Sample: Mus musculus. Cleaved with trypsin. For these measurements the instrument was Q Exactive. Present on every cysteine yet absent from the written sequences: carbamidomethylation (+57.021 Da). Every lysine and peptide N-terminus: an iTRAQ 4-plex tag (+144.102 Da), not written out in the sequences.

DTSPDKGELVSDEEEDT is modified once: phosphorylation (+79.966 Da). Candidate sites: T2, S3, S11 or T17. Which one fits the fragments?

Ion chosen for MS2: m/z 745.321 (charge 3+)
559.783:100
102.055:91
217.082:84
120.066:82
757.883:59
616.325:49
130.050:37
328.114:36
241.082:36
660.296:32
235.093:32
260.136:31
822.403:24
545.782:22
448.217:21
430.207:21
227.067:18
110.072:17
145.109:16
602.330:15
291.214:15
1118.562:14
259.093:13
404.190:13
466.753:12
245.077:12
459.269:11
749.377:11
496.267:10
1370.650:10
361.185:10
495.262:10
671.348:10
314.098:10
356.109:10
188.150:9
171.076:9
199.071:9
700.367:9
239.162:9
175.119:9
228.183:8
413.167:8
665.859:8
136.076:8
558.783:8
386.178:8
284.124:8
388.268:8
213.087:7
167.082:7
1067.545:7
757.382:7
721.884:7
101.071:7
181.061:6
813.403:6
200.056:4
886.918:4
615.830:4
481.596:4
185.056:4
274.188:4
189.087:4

Localization to S11 is in line with y1 at 120.066 and y2 at 235.093; localization to T17 is not. With the modification on S11 there is a fit to b8++ at 559.783, b9++ at 616.325 and b5 at 660.296; with it on S3 there is not. Take b8++ at 559.783, b9++ at 616.325 and b5 at 660.296: this evidence fits S11 and not T2. It is on S11, making the peptide DTSPDKGELVS[Phospho]DEEEDT.

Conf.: secure
Peak assignments: 559.783 b8++, 102.055 y1-H2O, 217.082 y2-H2O, 120.066 y1, 757.883 b12-H3PO4++, 616.325 b9++, 241.082 internal EE-H2O, 660.296 b5, 235.093 y2, 260.136 b1, 822.403 b13-H3PO4++, 448.217 b3, 430.207 b3-H2O, 227.067 internal DE-H2O, 145.109 intact tag, 1118.562 b8, 259.093 internal EE, 466.753 b6++, 245.077 internal DE, 459.269 internal KGE, 361.185 b2, 495.262 b7++, 671.348 internal PDKGE, 171.076 internal TS-H2O, 700.367 b11-H3PO4++, 665.859 b10++, 213.087 internal PD, 886.918 b14-H3PO4++, 189.087 internal TS